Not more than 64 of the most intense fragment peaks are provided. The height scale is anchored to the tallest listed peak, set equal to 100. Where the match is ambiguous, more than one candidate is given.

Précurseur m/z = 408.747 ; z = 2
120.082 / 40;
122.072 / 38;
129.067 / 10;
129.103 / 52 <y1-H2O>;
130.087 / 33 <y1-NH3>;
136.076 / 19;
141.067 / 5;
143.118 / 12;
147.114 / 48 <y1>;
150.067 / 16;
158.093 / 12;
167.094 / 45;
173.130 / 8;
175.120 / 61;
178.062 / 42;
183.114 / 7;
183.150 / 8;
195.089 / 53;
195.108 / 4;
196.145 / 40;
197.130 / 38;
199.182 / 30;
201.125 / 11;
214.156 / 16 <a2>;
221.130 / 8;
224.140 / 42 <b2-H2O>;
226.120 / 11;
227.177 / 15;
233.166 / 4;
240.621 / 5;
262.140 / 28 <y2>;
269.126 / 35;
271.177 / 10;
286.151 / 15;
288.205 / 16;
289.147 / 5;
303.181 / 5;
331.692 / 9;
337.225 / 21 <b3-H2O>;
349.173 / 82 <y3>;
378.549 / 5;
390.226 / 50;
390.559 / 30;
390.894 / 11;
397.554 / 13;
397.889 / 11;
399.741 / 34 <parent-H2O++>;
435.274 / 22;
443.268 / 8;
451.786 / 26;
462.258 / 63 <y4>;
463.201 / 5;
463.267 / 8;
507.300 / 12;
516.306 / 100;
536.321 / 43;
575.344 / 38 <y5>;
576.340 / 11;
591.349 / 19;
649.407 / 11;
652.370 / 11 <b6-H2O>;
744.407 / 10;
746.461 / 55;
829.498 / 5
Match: QLIISDK (confidence 98%)
Formula: C36H65N9O12 | Calculated mass: 815.4753 Da | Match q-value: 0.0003 | Observed mass: 815.479 Da

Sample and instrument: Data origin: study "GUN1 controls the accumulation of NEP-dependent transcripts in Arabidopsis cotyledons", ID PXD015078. Species of origin: Arabidopsis thaliana. Conditions of this sample: strain: Col-0; genotype: wild type; material: seedlings (cotyledons); treatment: none (no lincomycin); time: 6 days after sowing; extract: soluble protein fraction. The digestion used trypsin. For these measurements the instrument was Q Exactive.